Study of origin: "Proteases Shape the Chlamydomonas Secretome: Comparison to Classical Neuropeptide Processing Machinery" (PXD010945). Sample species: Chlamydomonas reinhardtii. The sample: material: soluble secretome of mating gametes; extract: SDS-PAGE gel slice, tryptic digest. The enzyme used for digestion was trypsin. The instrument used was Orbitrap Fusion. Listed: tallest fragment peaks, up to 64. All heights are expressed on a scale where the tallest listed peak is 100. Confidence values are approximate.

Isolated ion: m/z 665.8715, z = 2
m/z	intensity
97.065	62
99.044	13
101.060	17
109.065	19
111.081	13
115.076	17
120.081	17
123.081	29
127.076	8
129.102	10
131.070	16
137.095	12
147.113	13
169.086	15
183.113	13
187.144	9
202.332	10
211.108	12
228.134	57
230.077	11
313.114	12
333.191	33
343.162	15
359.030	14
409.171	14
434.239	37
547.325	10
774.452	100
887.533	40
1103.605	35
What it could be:
1. LNDTLGGILTWK (confidence 0.99)
Modifications: none
Formula: C61H99N15O18
Theoretical neutral mass: 1329.7293 Da
Mass error: -0.6 ppm
Share of listed intensity explained: 54%
Cleavages seen: 8 of 11
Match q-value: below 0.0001
Source protein: NADH:ubiquinone oxidoreductase intermediate-associated protein 30 domain-containing protein (CHLRE_05g244800v5, A0A2K3DSB1)
Assigned peaks: y_1+ 147.113, y_2+ 333.191, y_3+ 434.239, y_4+ 547.325, y_7+ 774.452, y_8+ 887.533, y_10+ 1103.605, b_2+ 228.134, b_3+ 343.162, y_1-H2O+ 129.102, b_2-NH3+ 211.108, int ND 230.077